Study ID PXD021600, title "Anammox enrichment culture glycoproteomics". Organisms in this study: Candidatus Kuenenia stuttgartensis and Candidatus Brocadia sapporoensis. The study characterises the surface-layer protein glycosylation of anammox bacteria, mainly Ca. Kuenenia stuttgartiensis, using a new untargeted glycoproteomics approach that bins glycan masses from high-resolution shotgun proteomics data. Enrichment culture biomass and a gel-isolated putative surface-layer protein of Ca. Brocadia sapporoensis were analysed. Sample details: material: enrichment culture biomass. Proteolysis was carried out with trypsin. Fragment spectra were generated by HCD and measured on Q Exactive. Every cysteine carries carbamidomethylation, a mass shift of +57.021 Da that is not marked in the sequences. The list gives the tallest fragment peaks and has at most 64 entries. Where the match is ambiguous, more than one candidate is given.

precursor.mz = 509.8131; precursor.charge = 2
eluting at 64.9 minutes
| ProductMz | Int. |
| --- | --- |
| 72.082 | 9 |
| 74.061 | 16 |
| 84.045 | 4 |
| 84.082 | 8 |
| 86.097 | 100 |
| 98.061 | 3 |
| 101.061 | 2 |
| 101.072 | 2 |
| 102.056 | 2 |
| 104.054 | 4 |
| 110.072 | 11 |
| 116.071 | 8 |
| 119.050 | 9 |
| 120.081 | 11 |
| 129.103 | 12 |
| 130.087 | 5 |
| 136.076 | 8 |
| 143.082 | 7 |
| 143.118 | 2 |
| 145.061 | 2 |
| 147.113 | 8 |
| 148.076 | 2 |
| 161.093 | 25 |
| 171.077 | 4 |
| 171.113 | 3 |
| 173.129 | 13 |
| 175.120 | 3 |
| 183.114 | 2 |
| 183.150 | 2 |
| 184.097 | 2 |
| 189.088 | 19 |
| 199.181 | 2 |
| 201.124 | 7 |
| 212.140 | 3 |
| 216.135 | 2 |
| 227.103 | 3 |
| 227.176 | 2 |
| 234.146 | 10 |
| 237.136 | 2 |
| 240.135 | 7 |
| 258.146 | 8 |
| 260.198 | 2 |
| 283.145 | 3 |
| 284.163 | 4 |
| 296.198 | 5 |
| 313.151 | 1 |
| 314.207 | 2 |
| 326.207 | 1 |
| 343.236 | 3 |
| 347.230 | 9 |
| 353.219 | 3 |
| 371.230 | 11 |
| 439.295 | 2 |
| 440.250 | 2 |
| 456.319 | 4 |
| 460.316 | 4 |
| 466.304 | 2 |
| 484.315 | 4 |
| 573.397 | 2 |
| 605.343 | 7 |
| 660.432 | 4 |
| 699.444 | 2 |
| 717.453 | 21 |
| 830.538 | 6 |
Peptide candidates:
- TSIGSLLLSK, confident
Modifications: none | Calculated monoisotopic mass: 1017.6070 Da | Precursor error: +4.5 ppm | Explained intensity: 71% | Peptide ends: one end was not made by the enzyme | Stretches of unproven order: T1-S2
Fragment assignments: imm. L/I = 86.097, a(2) = 161.093, y(7) = 717.453, b(2) = 189.088, a(1) = 74.061, SI-CO internal = 173.129, y(1)-H2O = 129.103, IGSL internal = 371.230, y(2) = 234.146, y(3) = 347.230, y(1) = 147.113, imm. K-NH3 = 84.082, SIG internal = 258.146, SI internal = 201.124, SIG-H2O internal = 240.135, y(8) = 830.538, y(1)-NH3 = 130.087, SLL-H2O internal = 296.198, b(2)-H2O = 171.077, b(3)-H2O = 284.163, y(4) = 460.316, y(6) = 660.432, IG internal = 171.113, LL internal = 227.176, y(2)-H2O = 216.135, SLL internal = 314.207, GS internal = 145.061, y(7)-H2O = 699.444, SI-H2O internal = 183.114, LL-CO internal = 199.181, y(5) = 573.397, IG-CO internal = 143.118